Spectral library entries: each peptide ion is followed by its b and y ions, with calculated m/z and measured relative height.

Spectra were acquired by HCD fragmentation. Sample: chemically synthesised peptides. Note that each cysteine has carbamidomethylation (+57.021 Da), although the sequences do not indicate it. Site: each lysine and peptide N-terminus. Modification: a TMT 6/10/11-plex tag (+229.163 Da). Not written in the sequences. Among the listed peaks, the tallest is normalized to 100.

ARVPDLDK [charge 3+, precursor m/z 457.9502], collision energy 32
229.16;14[b(2)++]  278.69;4[b(3)++]
301.21;1[b(1)+]  302.70;1[y(3)++]
376.28;36[y(1)+]  384.73;100[b(5)++]
408.74;9[y(5)++]  441.27;5[b(6)++]
491.30;30[y(2)+]  498.79;28[b(7)++]
536.32;1[y(7)++]  604.39;51[y(3)+]
719.41;10[y(4)+]  768.46;4[b(5)+]
816.47;13[y(5)+]  915.53;1[y(6)+]
996.57;2[b(7)+]

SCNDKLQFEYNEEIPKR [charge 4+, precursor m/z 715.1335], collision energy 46
175.12;79[y(1)+]  248.18;14[y(4)+++]
315.22;22[y(3)++]  317.20;28[b(1)+]
371.76;32[y(4)++]  436.28;11[y(5)++]
477.23;18[b(2)+]  500.80;2[y(6)++]
532.28;57[b(5)++]  532.38;4[y(2)+]
557.82;2[y(7)++]  588.83;31[b(6)++]
591.28;18[b(3)+]  629.43;40[y(3)+]
639.36;16[y(8)++]  652.86;50[b(7)++]
703.88;5[y(9)++]  706.30;100[b(4)+]
718.08;1[y(13)+++]  726.39;14[b(8)++]
742.51;15[y(4)+]  777.41;9[y(10)++]
790.91;25[b(9)++]  841.44;2[y(11)++]
871.56;9[y(5)+]  929.46;7[b(11)++]
993.99;2[b(12)++]  1000.60;5[y(6)+]
1058.51;1[b(13)++]  1063.56;2[b(5)+]
1114.64;8[y(7)+]  1176.64;2[b(6)+]
1277.71;9[y(8)+]  1304.70;1[b(7)+]
1406.75;4[y(9)+]  1553.82;5[y(10)+]
1681.87;2[y(11)+]

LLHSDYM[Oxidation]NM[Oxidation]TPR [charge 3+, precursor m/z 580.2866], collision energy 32
175.12;11[y(1)+]  272.17;21[y(2)+]
297.20;38[b(3)++]  340.72;19[b(4)++]
343.25;42[b(1)+]  373.22;8[y(3)+]
398.23;88[b(5)++]  456.34;100[b(2)+]
479.76;11[b(6)++]  520.25;3[y(4)+]
553.28;11[b(7)++]